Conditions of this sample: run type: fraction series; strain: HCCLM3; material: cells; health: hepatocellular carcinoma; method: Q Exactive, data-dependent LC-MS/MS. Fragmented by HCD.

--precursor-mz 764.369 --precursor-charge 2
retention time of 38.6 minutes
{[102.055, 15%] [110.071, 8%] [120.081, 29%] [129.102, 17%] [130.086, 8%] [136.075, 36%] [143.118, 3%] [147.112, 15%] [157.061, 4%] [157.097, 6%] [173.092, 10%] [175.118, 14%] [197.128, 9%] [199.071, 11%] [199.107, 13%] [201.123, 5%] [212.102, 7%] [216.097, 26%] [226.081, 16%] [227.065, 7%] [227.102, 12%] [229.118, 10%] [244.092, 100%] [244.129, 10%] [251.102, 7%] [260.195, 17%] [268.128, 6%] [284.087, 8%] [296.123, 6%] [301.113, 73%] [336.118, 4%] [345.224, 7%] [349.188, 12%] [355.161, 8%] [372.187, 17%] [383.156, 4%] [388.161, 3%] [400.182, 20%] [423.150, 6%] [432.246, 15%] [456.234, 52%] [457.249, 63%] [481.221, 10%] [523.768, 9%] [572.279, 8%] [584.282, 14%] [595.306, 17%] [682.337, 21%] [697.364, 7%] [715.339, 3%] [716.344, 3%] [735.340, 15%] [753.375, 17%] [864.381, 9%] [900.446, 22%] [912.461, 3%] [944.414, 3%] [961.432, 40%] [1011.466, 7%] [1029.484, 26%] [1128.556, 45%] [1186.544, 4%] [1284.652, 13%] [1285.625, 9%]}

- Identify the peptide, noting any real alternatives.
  {"NEGVVEFASYGDLK": "very strong, 99%"}

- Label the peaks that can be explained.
  147.112	y1
260.195	y2
432.246	y4
595.306	y5
682.337	y6
753.375	y7
900.446	y8
1029.484	y9
1128.556	y10
1284.652	y12
244.092	b2
301.113	b3
400.182	b4
129.102	y1-H2O
130.086	y1-NH3
1011.466	y9-H2O
226.081	b2-H2O
227.065	b2-NH3
284.087	b3-NH3
383.156	b4-NH3
216.097	a2
372.187	a4
157.097	internal GV
201.123	internal VE-CO
229.118	internal VE
251.102	internal SY
336.118	internal YGD
423.150	internal SYGD
102.055	immonium E
120.081	immonium F
136.075	immonium Y

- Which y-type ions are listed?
  y1, y2, y4, y5, y6, y7, y8, y9, y10 and y12.

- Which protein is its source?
  Serine/arginine-rich splicing factor 5 (SRSF5, Q13243), residues 145 to 158.

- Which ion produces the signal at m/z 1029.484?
  m/z 1029.484 represents y9, namely the last 9 residues (EFASYGDLK), charge 1+.